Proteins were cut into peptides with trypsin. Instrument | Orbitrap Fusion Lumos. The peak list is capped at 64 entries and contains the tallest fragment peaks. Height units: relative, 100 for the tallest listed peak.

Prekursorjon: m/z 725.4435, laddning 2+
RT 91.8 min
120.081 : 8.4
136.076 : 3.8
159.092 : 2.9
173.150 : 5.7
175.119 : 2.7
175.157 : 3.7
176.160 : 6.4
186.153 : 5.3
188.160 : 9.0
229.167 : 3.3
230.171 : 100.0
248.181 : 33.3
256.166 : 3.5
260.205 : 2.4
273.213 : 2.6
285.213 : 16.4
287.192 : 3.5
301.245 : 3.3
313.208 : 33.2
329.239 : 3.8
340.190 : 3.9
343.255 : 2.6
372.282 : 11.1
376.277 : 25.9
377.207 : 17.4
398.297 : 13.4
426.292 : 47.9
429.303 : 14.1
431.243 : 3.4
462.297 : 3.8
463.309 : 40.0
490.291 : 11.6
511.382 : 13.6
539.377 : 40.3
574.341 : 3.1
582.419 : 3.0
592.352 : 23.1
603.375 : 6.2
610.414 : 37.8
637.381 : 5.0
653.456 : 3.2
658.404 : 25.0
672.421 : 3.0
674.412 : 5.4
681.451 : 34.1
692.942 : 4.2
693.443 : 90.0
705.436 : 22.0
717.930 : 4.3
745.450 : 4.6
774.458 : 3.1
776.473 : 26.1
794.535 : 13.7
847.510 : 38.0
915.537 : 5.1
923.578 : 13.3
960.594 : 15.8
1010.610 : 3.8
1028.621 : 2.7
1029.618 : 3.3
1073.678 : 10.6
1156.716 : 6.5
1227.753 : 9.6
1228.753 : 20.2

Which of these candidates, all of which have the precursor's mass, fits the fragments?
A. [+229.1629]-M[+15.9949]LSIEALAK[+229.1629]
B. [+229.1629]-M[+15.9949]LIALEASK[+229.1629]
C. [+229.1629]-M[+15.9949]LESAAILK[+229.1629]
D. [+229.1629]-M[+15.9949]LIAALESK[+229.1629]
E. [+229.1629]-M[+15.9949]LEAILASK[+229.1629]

Choice D, [+229.1629]-M[+15.9949]LIAALESK[+229.1629]. Tally of matched b and y ions: 5 for A, 10 for B, 5 for C, 13 for D and 6 for E.

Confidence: 0.99
Fragment assignments:
  230.171 cleaved tag
  256.166 int(IAA)
  376.277 y1
  377.207 b1
  426.292 b2-CH4SO
  462.297 a2
  463.309 y2
  490.291 b2
  539.377 b3-CH4SO
  574.341 y3-H2O
  592.352 y3
  603.375 b3
  610.414 b4-CH4SO
  674.412 b4
  681.451 b5-CH4SO
  693.443 p-CH4SO^2+
  705.436 y4
  745.450 b5
  776.473 y5
  794.535 b6-CH4SO
  847.510 y6
  923.578 b7-CH4SO
  960.594 y7
  1010.610 b8-CH4SO
  1073.678 y8